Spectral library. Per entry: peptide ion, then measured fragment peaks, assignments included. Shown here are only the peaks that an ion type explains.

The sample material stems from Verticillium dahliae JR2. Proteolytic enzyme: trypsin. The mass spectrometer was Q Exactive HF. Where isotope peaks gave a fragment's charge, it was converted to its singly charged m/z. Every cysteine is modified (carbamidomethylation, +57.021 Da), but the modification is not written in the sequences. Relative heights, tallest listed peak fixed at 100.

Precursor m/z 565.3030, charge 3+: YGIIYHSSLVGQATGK
129.1023 19 y1-H2O
136.0757 100 immonium Y
147.1132 10 y1
193.0976 6 a2
204.1342 13 y2
221.0918 13 b2
244.1290 31 y5-NH3^2
305.1816 17 y3
542.7901 4 y11^2
561.2980 26 y6
660.3677 14 y7
860.4830 6 y9
947.5125 16 y10
1084.5676 9 y11
Conf.: very strong

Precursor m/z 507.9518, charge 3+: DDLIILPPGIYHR
136.0759 2 immonium Y
155.0814 1 int(PG)
175.1194 5 y1
183.1494 3 int(LP-CO)
199.1808 15 int(LI-CO)
203.0663 5 a2
211.1448 2 int(LP)
227.1756 12 int(LI)
231.0615 11 b2
312.1780 1 y2
316.1504 4 a3
340.2619 2 int(LII)
344.1454 19 b3
429.2338 1 a4
457.2282 5 b4
475.2426 4 y3
570.3112 1 b5
588.3258 2 y4
645.3451 8 y5
665.3409 2 int(PPGIYH)
725.3753 1 y6-NH3
742.4003 57 y6
822.4294 1 y7-NH3
839.4534 100 y7
952.5358 4 y8
Conf.: very strong

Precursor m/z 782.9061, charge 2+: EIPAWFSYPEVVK
120.0813 44 immonium F
129.1024 32 y1-H2O
130.0858 7 y1-NH3
136.0760 22 immonium Y
141.1024 55 int(PA-CO)
147.1129 25 y1
159.0915 70 immonium W
169.0974 72 int(PA)
215.1396 75 a2
229.1190 7 int(EV)
243.1337 16 b2
246.1817 9 y2
322.1762 9 b3-H2O
326.1721 22 int(PEV)
355.1761 47 int(PAW)
502.2444 10 int(PAWF)
571.3452 71 y5
734.4044 20 y6
821.4402 79 y7
968.5035 100 y8
1154.5890 53 y9
1225.6198 32 y10
1322.6805 19 y11
Conf.: very strong